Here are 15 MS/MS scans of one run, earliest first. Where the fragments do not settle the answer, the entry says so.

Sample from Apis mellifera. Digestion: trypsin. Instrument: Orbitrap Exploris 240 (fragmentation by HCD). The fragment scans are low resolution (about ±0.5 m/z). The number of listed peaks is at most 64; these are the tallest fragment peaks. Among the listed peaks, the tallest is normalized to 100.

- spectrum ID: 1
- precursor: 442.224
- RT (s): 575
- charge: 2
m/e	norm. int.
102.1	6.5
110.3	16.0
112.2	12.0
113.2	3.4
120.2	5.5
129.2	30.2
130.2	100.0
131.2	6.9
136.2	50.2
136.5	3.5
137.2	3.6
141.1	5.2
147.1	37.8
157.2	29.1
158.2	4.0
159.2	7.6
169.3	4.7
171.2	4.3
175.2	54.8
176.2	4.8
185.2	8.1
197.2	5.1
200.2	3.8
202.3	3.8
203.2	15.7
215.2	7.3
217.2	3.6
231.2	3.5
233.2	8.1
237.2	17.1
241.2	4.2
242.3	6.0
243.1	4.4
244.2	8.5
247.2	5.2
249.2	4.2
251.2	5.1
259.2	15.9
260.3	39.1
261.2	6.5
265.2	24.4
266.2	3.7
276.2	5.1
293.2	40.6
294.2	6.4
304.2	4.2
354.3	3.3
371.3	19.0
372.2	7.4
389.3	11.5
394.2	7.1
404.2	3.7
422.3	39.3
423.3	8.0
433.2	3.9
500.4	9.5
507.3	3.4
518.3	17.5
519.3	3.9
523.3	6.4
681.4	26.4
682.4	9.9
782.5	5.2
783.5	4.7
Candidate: TTYEEIK
Match confidence: fairly confident
PTMs: none
Backbone bonds with an ion: 6 of 6
Labelled peaks: 129.2 -> y1-H2O; 136.2 -> imm(Y); 147.1 -> y1; 175.2 -> a2; 185.2 -> b2-H2O; 203.2 -> b2; 242.3 -> y2-H2O; 260.3 -> y2; 371.3 -> y3-H2O; 389.3 -> y3; 500.4 -> y4-H2O; 518.3 -> y4; 519.3 -> y4 isotope; 681.4 -> y5; 682.4 -> y5 isotope; 782.5 -> y6

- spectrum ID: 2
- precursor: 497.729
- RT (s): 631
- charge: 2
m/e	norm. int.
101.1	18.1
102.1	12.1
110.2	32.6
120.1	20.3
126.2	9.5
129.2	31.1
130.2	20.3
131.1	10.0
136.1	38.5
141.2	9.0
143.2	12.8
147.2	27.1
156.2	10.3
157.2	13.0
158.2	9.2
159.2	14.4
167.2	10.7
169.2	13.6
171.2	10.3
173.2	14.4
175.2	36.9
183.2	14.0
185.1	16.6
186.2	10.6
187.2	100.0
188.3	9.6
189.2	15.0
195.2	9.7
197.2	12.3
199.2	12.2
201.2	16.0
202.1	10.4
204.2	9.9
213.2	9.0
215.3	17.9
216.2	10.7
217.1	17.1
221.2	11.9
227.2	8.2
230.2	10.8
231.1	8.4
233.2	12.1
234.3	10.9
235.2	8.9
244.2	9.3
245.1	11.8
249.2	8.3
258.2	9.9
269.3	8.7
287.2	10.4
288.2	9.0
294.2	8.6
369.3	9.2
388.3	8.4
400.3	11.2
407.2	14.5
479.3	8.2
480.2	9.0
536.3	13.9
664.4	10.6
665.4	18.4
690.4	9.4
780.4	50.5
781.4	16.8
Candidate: TLDEMTER
Match confidence: fairly confident
PTMs: none
Backbone bonds with an ion: 4 of 7
Protein match: procollagen-proline 4-dioxygenase (LOC408862, A0A7M7M0K9)
Organism: Apis mellifera
Labelled peaks: 157.2 -> y1-H2O; 175.2 -> y1; 187.2 -> a2; 197.2 -> b2-H2O; 215.3 -> b2; 287.2 -> y2-NH3; 388.3 -> y3-NH3; 536.3 -> y4; 665.4 -> y5; 780.4 -> y6; 781.4 -> y6 isotope

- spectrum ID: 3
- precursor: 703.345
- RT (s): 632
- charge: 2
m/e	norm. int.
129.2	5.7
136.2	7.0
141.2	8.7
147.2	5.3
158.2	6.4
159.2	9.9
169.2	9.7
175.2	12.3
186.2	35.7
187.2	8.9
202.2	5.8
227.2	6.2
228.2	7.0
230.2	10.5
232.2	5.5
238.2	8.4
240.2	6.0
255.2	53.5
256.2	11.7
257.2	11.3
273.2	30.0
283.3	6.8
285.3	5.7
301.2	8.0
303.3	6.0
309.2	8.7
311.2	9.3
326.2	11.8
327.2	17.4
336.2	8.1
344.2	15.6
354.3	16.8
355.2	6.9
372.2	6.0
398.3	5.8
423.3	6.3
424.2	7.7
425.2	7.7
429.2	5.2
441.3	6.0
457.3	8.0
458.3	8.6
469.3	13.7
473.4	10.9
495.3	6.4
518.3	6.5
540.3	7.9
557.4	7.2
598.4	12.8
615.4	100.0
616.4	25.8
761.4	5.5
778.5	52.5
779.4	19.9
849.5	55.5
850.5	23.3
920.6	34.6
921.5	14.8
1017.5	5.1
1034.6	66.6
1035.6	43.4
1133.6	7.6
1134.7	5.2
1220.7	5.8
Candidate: unassigned

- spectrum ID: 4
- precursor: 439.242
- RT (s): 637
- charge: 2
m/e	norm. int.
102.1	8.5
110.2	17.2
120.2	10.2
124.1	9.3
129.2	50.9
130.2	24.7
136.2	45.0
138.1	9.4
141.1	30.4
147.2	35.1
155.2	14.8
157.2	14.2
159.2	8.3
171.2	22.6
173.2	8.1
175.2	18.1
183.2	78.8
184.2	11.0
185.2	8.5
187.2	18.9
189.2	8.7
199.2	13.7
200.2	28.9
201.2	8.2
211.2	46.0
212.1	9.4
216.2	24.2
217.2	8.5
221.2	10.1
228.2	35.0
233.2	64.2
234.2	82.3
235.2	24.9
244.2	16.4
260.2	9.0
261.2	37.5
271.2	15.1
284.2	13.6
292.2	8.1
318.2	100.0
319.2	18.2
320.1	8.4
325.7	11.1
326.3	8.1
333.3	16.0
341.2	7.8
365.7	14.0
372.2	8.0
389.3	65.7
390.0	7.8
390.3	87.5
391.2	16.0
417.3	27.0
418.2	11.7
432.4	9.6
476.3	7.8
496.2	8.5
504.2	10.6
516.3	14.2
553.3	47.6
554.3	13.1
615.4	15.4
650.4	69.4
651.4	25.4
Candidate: INPYGVSK
Match confidence: confident
PTMs: none
Backbone bonds with an ion: 6 of 7
Protein match: Calcium-transporting ATPase (410371, A0A7M7GXB9)
Organism: Apis mellifera
Labelled peaks: 129.2 -> y1-H2O; 136.2 -> imm(Y); 147.2 -> y1; 200.2 -> a2; 211.2 -> b2-NH3; 216.2 -> y2-H2O; 228.2 -> b2; 234.2 -> y2; 325.7 -> y6++; 333.3 -> y3; 372.2 -> y4-H2O; 390.3 -> y4; 391.2 -> y4 isotope; 553.3 -> y5; 554.3 -> y5 isotope; 650.4 -> y6; 651.4 -> y6 isotope

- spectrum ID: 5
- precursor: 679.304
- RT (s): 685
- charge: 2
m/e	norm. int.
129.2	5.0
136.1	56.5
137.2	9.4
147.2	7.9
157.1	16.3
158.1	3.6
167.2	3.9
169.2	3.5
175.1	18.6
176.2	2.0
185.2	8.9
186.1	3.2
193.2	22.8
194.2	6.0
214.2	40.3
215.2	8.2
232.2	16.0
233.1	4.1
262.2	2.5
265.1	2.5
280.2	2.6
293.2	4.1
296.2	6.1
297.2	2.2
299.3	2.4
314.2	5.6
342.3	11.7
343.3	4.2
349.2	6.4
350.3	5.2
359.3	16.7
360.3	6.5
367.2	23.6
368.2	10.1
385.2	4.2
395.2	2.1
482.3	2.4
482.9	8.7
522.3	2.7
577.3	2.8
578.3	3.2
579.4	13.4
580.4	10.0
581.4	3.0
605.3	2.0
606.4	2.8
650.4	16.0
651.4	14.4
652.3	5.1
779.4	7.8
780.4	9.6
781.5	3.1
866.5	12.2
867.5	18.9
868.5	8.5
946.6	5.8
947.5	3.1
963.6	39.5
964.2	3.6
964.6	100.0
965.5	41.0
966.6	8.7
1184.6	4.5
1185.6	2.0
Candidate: none found

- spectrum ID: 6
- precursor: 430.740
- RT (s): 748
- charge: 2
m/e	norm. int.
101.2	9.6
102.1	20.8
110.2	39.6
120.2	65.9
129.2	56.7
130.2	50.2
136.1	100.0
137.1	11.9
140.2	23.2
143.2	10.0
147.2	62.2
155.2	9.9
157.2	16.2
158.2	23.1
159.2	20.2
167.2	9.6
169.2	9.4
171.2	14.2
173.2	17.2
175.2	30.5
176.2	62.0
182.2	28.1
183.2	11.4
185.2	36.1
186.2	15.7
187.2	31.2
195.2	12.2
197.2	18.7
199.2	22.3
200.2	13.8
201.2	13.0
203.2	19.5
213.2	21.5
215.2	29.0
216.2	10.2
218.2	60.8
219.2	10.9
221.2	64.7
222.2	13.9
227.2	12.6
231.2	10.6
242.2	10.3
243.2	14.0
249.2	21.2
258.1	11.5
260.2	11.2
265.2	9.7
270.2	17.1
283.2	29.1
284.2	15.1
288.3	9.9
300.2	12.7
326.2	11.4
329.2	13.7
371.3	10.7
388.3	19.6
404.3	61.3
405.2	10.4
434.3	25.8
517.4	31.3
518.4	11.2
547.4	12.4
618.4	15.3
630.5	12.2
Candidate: ETLLGEAK
Match confidence: fairly confident
PTMs: none
Backbone bonds with an ion: 5 of 7
Protein match: Rho GDP-dissociation inhibitor 3 (LOC409741, A0A7M7MP93)
Organism: Apis mellifera
Labelled peaks: 102.1 -> a1; 129.2 -> y1-H2O; 147.2 -> y1; 203.2 -> a2; 213.2 -> b2-H2O; 218.2 -> y2; 231.2 -> b2; 326.2 -> b3-H2O; 404.3 -> y4; 405.2 -> y4 isotope; 517.4 -> y5; 518.4 -> y5 isotope; 630.5 -> y6

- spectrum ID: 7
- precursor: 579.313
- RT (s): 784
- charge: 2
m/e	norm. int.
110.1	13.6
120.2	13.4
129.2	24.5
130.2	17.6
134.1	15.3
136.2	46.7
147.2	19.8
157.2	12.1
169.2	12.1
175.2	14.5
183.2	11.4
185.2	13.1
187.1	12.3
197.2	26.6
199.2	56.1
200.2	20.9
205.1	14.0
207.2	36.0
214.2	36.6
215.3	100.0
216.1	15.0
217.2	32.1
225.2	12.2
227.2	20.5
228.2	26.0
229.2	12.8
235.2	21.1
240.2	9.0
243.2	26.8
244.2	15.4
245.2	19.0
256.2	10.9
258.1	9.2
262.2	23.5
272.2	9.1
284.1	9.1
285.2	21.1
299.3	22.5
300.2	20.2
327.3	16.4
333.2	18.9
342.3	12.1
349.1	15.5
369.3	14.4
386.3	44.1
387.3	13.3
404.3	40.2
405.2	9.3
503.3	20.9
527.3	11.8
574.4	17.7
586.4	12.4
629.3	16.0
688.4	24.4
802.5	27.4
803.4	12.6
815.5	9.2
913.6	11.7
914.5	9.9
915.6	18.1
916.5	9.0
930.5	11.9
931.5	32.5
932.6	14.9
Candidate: EIINNAVAADK
Match confidence: confident
PTMs: none
Backbone bonds with an ion: 9 of 10
Protein match: Programmed cell death 6-interacting protein isoform X1 (412662, A0A7M7RA11)
Organism: Apis mellifera
Labelled peaks: 147.2 -> y1; 215.3 -> a2; 225.2 -> b2-H2O; 243.2 -> b2; 245.2 -> y2-NH3; 262.2 -> y2; 333.2 -> y3; 386.3 -> y4-H2O; 404.3 -> y4; 405.2 -> y4 isotope; 503.3 -> y5; 574.4 -> y6; 688.4 -> y7; 802.5 -> y8; 803.4 -> y8 isotope; 915.6 -> y9; 916.5 -> y9 isotope

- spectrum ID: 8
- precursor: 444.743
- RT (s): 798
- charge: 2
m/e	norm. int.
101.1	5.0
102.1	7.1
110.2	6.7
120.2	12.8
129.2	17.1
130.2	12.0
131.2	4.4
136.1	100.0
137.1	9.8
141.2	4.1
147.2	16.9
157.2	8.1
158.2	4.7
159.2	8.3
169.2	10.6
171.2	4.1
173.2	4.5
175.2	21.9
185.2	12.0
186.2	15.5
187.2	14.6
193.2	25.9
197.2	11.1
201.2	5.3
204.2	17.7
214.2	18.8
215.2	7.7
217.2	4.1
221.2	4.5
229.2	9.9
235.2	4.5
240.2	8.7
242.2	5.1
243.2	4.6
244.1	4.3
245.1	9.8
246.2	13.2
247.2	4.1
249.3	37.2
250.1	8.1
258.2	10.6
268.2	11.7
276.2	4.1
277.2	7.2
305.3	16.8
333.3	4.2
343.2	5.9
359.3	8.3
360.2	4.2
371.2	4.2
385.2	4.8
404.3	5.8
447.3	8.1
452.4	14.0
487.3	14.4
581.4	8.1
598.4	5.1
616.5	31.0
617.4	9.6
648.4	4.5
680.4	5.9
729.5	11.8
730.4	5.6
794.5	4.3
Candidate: not identified

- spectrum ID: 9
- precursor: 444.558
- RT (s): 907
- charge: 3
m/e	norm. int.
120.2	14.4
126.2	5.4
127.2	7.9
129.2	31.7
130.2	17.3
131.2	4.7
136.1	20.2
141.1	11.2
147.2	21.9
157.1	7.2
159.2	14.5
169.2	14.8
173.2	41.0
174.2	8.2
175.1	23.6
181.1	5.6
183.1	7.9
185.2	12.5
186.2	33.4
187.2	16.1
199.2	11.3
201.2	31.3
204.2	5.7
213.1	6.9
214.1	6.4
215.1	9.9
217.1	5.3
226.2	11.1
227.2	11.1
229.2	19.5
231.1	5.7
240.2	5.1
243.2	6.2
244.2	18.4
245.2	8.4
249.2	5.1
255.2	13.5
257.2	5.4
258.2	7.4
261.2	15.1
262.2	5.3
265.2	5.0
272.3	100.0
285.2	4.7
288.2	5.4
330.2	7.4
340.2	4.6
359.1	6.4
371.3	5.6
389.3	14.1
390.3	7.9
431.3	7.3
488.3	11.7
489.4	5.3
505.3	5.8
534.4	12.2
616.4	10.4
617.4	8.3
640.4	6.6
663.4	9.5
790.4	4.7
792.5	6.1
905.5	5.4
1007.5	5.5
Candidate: not identified

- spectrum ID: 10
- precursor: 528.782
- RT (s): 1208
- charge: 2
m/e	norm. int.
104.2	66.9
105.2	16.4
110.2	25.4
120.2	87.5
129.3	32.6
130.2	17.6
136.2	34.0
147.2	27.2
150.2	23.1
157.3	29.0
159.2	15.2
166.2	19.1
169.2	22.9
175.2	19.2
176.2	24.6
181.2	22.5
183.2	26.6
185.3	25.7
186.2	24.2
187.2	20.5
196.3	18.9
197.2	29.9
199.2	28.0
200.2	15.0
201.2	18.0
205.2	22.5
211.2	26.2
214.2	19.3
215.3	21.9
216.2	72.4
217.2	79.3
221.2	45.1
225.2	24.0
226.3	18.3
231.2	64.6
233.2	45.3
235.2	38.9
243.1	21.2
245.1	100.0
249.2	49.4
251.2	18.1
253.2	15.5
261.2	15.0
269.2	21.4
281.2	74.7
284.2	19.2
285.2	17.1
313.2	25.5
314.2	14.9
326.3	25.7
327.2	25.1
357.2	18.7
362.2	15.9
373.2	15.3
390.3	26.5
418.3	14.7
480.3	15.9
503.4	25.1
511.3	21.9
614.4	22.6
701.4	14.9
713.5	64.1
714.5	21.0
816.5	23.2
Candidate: DEVPLINEK
Match confidence: leaning
Labelled peaks: 129.3 -> y1-H2O; 147.2 -> y1; 217.2 -> a2; 245.1 -> b2; 326.3 -> b3-H2O; 373.2 -> y3-NH3; 390.3 -> y3; 503.4 -> y4; 713.5 -> y6; 714.5 -> y6 isotope

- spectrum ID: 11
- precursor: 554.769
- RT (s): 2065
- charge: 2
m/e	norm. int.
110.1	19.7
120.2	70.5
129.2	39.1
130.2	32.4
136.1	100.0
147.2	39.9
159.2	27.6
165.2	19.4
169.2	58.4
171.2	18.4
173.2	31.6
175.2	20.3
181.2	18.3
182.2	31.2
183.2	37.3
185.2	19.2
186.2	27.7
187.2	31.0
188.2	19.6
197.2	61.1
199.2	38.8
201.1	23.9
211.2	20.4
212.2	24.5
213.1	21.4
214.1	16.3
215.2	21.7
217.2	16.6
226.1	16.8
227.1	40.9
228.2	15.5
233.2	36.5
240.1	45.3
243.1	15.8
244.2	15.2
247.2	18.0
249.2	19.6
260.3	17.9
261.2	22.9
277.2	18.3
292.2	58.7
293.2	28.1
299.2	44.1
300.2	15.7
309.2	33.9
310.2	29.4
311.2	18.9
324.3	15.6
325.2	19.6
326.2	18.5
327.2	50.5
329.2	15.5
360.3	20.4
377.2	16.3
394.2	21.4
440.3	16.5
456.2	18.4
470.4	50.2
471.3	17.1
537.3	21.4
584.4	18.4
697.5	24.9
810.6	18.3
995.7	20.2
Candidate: no peptide assigned

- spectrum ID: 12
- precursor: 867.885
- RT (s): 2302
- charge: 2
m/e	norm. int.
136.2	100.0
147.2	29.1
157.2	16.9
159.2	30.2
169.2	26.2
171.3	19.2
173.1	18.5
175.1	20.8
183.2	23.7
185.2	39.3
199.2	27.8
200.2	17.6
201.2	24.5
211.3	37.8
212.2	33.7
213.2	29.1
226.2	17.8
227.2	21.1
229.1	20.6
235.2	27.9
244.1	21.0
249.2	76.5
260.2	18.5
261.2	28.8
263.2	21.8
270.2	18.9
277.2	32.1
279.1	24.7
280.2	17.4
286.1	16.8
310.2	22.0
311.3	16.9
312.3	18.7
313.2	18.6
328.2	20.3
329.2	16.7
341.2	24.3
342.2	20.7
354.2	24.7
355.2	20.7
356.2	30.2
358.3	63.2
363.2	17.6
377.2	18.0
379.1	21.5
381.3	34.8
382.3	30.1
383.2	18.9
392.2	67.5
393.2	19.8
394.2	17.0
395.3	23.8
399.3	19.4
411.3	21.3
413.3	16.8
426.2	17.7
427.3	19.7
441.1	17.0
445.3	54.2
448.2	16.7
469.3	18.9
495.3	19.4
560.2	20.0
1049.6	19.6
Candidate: IYDFFNDM(ox)IDSPNK
Match confidence: fairly confident
PTMs: oxidation on M8
Backbone bonds with an ion: 8 of 13
Protein match: ATP-dependent RNA helicase DHX30 (LOC726077, A0A7M7MP63)
Organism: Apis mellifera
Labelled peaks: 136.2 -> imm(Y); 147.2 -> y1; 244.1 -> y2-NH3; 249.2 -> a2; 261.2 -> y2; 277.2 -> b2; 341.2 -> y3-NH3; 358.3 -> y3; 392.2 -> b3; 393.2 -> b3 isotope; 427.3 -> y4-H2O; 445.3 -> y4; 560.2 -> y5; 1049.6 -> y9

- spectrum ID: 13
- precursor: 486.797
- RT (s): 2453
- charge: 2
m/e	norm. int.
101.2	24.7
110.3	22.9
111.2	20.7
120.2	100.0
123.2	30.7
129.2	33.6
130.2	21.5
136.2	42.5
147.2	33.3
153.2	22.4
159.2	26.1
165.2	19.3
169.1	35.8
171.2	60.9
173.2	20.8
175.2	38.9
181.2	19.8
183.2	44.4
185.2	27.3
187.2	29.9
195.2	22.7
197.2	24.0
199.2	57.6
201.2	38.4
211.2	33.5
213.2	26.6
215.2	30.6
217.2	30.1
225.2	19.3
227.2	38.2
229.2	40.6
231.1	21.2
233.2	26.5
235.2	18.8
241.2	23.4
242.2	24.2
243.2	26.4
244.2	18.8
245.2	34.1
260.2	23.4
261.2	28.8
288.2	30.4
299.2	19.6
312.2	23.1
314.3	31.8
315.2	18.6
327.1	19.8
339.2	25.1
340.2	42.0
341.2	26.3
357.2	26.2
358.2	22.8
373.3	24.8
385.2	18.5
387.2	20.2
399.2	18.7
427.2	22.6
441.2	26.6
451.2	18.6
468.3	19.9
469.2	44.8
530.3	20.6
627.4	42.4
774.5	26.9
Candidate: VVFPLELR
Match confidence: leaning
Labelled peaks: 120.2 -> imm(F); 171.2 -> a2; 175.2 -> y1; 181.2 -> b2-H2O; 199.2 -> b2; 288.2 -> y2; 314.3 -> y5++; 530.3 -> y4; 627.4 -> y5; 774.5 -> y6

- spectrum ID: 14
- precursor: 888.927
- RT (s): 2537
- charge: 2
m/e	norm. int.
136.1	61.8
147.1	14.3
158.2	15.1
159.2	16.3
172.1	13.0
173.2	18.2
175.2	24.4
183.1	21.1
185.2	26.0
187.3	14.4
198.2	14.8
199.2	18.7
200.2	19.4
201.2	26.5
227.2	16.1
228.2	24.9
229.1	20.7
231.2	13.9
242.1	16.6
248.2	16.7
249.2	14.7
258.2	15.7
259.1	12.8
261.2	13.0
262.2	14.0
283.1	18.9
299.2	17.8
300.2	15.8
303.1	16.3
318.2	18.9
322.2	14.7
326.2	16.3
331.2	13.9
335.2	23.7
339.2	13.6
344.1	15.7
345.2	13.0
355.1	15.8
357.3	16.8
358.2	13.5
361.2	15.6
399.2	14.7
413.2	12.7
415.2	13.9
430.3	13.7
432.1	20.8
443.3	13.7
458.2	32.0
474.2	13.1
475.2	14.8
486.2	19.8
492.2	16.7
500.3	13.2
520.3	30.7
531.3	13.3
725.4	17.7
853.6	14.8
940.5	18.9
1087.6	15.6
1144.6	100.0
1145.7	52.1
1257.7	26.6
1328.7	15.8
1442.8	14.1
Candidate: NGYNAIGFSQGAQFFR
Match confidence: confident
PTMs: none
Backbone bonds with an ion: 11 of 15
Protein match: Palmitoyl-protein thioesterase 1 (LOC551664, A0A7M7L6P4)
Organism: Apis mellifera
Labelled peaks: 136.1 -> imm(Y); 158.2 -> y1-NH3; 172.1 -> b2; 175.2 -> y1; 318.2 -> b3-NH3; 322.2 -> y2; 335.2 -> b3; 520.3 -> b5; 725.4 -> y6; 853.6 -> y7; 940.5 -> y8; 1087.6 -> y9; 1144.6 -> y10; 1145.7 -> y10 isotope; 1257.7 -> y11; 1328.7 -> y12; 1442.8 -> y13

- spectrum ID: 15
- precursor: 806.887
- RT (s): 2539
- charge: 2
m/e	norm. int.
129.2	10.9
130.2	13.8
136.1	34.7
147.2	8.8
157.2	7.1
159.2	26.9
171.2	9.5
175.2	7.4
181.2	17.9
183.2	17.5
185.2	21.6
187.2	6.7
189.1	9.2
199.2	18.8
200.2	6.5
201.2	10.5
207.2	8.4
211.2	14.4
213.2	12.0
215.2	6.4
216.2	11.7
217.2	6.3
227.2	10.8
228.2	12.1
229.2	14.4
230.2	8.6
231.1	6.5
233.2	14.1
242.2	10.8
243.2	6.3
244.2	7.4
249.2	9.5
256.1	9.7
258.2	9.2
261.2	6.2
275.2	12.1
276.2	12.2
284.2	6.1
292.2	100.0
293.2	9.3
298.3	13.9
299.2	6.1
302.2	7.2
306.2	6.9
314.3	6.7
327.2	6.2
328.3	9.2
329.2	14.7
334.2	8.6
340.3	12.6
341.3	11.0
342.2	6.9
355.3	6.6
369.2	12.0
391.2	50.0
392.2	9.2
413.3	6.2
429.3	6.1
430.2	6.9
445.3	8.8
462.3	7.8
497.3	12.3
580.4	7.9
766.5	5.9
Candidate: not identified